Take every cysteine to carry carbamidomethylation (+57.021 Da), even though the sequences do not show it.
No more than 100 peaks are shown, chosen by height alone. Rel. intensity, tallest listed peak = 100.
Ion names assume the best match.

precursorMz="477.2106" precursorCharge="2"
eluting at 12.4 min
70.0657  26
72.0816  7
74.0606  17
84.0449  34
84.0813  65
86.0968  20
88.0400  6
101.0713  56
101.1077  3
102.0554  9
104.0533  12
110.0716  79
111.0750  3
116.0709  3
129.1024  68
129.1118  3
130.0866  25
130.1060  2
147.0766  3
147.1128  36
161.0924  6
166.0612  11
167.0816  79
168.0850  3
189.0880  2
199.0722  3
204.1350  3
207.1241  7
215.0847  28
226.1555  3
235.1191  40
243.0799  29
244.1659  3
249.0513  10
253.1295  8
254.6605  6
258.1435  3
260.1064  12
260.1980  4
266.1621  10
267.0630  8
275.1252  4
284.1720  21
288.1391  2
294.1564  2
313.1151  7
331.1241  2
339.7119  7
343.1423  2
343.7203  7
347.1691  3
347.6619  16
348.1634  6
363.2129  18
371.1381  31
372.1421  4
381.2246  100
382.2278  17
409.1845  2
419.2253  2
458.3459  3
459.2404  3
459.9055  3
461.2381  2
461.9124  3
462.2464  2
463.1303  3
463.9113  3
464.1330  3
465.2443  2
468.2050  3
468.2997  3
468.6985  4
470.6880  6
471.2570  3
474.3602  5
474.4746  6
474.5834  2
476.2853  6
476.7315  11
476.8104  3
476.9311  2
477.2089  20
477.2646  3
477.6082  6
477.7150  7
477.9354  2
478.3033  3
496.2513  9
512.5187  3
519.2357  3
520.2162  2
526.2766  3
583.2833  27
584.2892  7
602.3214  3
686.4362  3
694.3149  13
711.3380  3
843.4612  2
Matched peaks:
mz,ion
70.0657,imm(P)
84.0449,a1
84.0813,imm(K-NH3)
88.0400,imm(D)
101.0713,imm(Q)
101.1077,imm(K)
104.0533,imm(M)
110.0716,imm(H)
111.0750,imm(H) isotope
129.1024,y1-H2O
130.0866,y1-NH3
130.1060,y1-H2O isotope
147.1128,y1
207.1241,PH-CO internal
215.0847,a2
235.1191,PH internal
243.0799,b2
260.1064,MQ internal
266.1621,y2-H2O
284.1720,y2
313.1151,QSD-H2O internal
331.1241,QSD internal
343.1423,a3
347.1691,y6-H2O(2+)
347.6619,y6-NH3(2+)
348.1634,y6-NH3(2+) isotope
363.2129,y3-H2O
371.1381,b3
372.1421,b3 isotope
381.2246,y3
382.2278,y3 isotope
468.2050,precursor-H2O(2+)
468.6985,precursor-NH3(2+)
477.2089,precursor(2+)
477.7150,precursor(2+) isotope
496.2513,y4
583.2833,y5
584.2892,y5 isotope
694.3149,y6-NH3
711.3380,y6
Proposed peptide: [Gln->pyro-Glu]-QMQSDPHK [near certain]
Modifications: cyclisation to pyroglutamate on the N-terminus
Calculated monoisotopic mass: 952.4073 Da
Bond coverage: 6 of 7
Protein match: Autism susceptibility gene 2 protein (AUTS2, Q8WXX7)

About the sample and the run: Species of origin: Homo sapiens. Experimental condition: strain: U2OS; treatment: hydroxyurea; time: 24 h; extract: His10-SUMO-2 conjugate purification (denaturing). The proteins underwent trypsin digestion. Which fragmentation method? HCD.